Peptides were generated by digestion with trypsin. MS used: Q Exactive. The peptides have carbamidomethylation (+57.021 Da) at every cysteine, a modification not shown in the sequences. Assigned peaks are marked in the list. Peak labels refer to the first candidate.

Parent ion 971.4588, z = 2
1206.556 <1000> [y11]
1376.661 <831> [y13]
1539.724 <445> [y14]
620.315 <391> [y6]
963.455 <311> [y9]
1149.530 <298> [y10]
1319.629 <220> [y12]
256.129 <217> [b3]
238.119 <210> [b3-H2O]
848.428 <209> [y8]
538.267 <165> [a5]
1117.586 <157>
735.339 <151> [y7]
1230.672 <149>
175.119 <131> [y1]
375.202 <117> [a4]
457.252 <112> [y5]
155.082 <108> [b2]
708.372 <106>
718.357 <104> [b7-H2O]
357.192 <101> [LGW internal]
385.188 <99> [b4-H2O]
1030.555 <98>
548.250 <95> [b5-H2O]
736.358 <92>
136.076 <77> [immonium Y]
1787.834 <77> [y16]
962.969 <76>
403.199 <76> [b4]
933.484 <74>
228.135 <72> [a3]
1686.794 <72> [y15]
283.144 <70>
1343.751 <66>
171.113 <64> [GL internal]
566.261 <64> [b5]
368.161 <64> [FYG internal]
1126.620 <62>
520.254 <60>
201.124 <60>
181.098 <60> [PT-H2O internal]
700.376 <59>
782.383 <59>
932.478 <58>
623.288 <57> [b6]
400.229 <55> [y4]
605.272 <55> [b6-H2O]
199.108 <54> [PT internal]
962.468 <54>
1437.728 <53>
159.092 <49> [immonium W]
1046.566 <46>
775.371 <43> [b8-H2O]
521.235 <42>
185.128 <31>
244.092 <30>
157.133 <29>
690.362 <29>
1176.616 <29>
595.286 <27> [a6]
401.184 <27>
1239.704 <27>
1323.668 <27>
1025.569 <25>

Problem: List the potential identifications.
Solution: GPTFYGLGWDIDYGGPAR
Estimated confidence: 99%

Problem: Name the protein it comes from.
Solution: Serine hydrolase (F7D13_00315, A0ABX6ECN0, Methylocystis rosea), residues 316 to 333 (shared; other genes: 1).

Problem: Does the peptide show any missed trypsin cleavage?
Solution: None present.

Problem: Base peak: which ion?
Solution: Peak at m/z 1206.556, assigned y11: the last 11 residues (GWDIDYGGPAR), charge 1+.